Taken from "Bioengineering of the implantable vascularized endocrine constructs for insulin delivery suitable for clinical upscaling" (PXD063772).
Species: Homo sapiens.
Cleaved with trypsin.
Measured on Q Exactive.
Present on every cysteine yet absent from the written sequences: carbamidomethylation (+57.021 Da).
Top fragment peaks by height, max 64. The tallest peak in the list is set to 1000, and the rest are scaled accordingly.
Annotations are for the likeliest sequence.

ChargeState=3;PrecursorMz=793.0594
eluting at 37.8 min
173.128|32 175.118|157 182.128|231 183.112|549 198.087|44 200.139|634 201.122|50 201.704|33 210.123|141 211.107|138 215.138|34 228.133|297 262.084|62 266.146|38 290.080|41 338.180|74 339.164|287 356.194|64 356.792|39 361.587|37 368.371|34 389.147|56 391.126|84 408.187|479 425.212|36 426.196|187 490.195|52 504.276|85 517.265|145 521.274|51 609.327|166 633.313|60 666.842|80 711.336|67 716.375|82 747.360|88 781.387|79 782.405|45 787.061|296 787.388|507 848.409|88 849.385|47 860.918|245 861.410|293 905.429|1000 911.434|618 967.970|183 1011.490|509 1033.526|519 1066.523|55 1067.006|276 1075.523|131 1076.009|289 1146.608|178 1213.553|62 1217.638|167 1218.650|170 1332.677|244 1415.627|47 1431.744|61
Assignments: 173.128: internal SL-CO, 175.118: y1, 183.112: internal SL-H2O, 200.139: a2, 201.122: internal SL, 210.123: b2-H2O, 211.107: b2-NH3, 215.138: internal LT, 228.133: b2, 262.084: internal TC, 290.080: internal CE, 338.180: b3-H2O, 339.164: b3-NH3, 356.194: b3, 389.147: internal CEV, 391.126: internal TCE, 425.212: b4-H2O, 426.196: b4-NH3, 490.195: internal TCEV, 504.276: y4, 517.265: y9 2+, 609.327: y11 2+, 633.313: y5, 666.842: y12 2+, 716.375: y13 2+, 747.360: y6, 787.061: prec-H2O 3+, 787.388: prec-NH3 3+, 848.409: y7, 860.918: y15 2+, 905.429: y8, 911.434: y16 2+, 967.970: y17 2+, 1011.490: y18 2+, 1033.526: y9, 1066.523: y19-H2O 2+, 1067.006: y19-NH3 2+, 1075.523: y19 2+, 1146.608: y10, 1213.553: b11-H2O, 1217.638: y11, 1218.650: y11 isotope, 1332.677: y12, 1431.744: y13
Assignment: QVQSLTCEVDALKGTNESLER [0.99]
Mods: only the fixed ones | Formula: C97H165N29O38S | Theoretical neutral mass: 2376.1591 Da | Intensity explained: 83% | Bond coverage: 16 of 20 | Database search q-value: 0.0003 | From protein: Vimentin (VIM, P08670) | Order taken from the database: Q1-V2, C7-E8, S18-E20